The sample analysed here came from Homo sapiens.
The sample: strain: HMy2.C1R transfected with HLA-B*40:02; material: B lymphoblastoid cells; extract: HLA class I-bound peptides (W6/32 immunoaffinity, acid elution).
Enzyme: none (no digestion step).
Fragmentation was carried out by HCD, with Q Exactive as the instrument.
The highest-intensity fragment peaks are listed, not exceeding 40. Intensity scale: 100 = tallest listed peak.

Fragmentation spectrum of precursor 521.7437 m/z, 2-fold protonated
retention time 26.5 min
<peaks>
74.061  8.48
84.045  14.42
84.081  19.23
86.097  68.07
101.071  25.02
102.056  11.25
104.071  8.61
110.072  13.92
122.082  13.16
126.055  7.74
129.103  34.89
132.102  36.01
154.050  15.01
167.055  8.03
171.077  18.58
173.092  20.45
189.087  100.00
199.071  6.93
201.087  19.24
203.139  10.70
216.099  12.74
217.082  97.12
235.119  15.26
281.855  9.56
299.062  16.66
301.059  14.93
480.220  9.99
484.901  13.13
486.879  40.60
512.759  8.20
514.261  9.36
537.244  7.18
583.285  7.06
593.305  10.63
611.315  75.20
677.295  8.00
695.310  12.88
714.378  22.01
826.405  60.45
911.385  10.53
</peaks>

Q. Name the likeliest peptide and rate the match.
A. SESQPHSSAL [99%]

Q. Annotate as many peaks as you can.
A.
imm(E-H2O)	84.045
imm(L/I)	86.097
imm(Q)	101.071
imm(E)	102.056
imm(H)	110.072
y1	132.102
a2	189.087
b2-H2O	199.071
y2	203.139
internal SQ	216.099
b2	217.082
internal PH	235.119
internal PHSSA	480.220
y5	514.261
y6-H2O	593.305
y6	611.315
y8	826.405
b9	911.385

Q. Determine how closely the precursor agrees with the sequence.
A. Taking 521.7436 as the calculated m/z, the error equals +0.1 ppm.

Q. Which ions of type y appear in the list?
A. y1, y2, y5, y6 and y8.

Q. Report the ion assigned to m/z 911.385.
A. The ion b9 gives the peak at m/z 911.385; it corresponds to the first 9 residues (SESQPHSSA), charge 1+.